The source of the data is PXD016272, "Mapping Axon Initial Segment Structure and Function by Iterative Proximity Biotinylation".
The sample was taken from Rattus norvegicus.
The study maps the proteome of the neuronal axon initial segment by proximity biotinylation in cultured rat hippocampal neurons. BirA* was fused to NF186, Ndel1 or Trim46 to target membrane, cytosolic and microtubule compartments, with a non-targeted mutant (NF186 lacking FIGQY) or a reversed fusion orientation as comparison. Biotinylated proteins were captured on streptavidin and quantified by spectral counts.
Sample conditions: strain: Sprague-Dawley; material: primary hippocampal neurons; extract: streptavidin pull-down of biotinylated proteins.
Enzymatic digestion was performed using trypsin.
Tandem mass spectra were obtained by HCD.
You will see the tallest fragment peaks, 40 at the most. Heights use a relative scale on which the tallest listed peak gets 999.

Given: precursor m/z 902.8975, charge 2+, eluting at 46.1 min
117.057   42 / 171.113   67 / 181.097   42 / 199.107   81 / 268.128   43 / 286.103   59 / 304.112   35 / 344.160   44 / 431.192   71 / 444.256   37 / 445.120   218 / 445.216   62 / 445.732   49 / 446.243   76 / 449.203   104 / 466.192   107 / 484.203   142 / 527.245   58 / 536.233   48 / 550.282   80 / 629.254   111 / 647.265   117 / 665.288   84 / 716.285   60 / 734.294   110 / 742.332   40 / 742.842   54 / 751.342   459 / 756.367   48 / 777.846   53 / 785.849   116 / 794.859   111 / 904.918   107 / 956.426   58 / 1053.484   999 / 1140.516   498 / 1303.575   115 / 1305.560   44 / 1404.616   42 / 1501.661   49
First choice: ESSPTYSPGFSDSTSGAK
Estimated confidence: good
Mods: none
Molecular formula: C76H113N19O32
Share of listed intensity explained: 70%
Bonds covered: 8 of 17
Protein match: Microtubule-associated protein 1B (Map1b, P15205)
Position in protein: 1784-1801
Order not shown by the fragments: E1-S2, G9-D12, S13-K18
Peak identities: 1053.484 y11+ | 1140.516 y12+ | 751.342 y15++ | 484.203 b5-H2O+ | 647.265 b6-H2O+ | 785.849 y16-H2O++ | 1303.575 y13+ | 794.859 y16++ | 734.294 b7-H2O+ | 449.203 SPTY internal | 199.107 PT internal | 550.282 y6+ | 171.113 PT-CO internal | 286.103 b3-H2O+ | 527.245 y11++ | 956.426 y10+ | 181.097 PT-H2O internal | 1404.616 y14+ | 742.332 y15-H2O++ | 304.112 b3+